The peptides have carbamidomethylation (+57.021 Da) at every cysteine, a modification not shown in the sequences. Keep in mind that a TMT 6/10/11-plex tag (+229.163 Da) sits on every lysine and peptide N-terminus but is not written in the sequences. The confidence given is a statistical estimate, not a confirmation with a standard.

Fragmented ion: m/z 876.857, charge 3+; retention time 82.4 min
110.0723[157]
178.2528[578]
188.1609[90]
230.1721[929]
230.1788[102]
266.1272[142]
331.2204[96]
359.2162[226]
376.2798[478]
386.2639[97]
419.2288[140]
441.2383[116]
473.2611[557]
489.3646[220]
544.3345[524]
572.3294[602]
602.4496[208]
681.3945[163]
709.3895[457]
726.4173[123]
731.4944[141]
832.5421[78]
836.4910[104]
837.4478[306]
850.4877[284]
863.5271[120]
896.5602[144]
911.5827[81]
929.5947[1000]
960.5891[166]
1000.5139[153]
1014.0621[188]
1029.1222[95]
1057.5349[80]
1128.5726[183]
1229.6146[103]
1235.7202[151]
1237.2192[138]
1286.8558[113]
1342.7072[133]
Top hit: ENVHQYGATLKPTELIK
Conf.: 99%
PTMs: only the fixed ones
Formula: C111[13C]12H201N26[15N]3O33
Calculated monoisotopic mass: 2627.5255 Da
Bonds covered: 16 of 16
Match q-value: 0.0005
Protein match: Metal-dependent carboxypeptidase (Dhaf_2889, B8FXJ3)
Protein positions: 460-476
Organism: Desulfitobacterium hafniense
Labelled peaks:
- 929.59: y6
- 230.17: cleaved tag
- 572.33: b3
- 473.26: b2
- 544.33: a3
- 376.28: y1
- 709.39: b4
- 837.45: b5
- 850.49: b11 2+
- 359.22: b1
- 489.36: y2
- 602.45: y3
- 1014.06: b14 2+
- 1128.57: b8
- 960.59: y13 2+
- 681.39: a4
- 110.07: H immonium
- 1000.51: b6
- 896.56: y12 2+
- 266.13: int. HQ
- 731.49: y4
- 419.23: b5 2+
- 1342.71: b10
- 441.24: int. PTEL
- 1286.86: y7
- 1229.61: b9
- 331.22: a1
- 1029.12: y14 2+
- 911.58: y6-H2O
- 1057.53: b7
- 832.54: y5

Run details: Taxonomy: Desulfitobacterium hafniense DCB-2. Recorded for this sample: strain: DCB-2; material: cells; extract: OFF-Gel peptide fraction; fraction: 09. Protease used: trypsin. Spectra were acquired by HCD fragmentation; the instrument was Orbitrap Fusion Lumos.